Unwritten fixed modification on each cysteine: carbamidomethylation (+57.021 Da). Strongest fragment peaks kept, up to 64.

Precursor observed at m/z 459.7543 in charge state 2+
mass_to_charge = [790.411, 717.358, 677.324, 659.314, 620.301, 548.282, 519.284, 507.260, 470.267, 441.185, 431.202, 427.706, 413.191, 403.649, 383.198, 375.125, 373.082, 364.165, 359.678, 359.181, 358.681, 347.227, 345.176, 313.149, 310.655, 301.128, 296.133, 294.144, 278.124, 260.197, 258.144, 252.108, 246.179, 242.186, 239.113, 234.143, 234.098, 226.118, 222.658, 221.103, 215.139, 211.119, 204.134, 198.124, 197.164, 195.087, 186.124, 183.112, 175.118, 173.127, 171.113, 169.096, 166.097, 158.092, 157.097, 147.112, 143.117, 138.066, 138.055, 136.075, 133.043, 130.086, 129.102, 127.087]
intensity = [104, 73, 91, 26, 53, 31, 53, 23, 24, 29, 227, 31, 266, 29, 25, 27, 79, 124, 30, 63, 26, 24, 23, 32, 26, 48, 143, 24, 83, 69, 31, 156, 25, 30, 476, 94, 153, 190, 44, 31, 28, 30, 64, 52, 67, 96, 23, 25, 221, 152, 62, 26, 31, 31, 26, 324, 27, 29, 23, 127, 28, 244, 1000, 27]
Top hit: KLEALCGK (near certain, 99%)
Mods: only the fixed ones; Chemical formula: C39H71N11O12S; Precursor error: -7.0 ppm; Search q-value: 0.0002; Protein: RCC1 and BTB domain-containing protein 1 (Rcbtb1, Q6NXM2); Protein positions: 67-74; Taxon: Mus musculus; Precursor neutral mass: 917.494 Da
Peak assignments:
m/z 147.112: y1
m/z 204.134: y2
m/z 364.165: y3
m/z 548.282: y5
m/z 677.324: y6
m/z 790.411: y7
m/z 242.186: b2
m/z 129.102: y1-18
m/z 130.086: y1-17
m/z 186.124: y2-18
m/z 659.314: y6-18
m/z 133.043: imm(C(cam))

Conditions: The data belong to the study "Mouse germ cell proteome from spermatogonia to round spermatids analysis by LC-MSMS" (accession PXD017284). This sample is of Mus musculus origin. Conditions of this sample: material: male germ cells; fraction: fraction 3. For digestion, trypsin was used. Instrument: Q Exactive HF; fragmentation: HCD.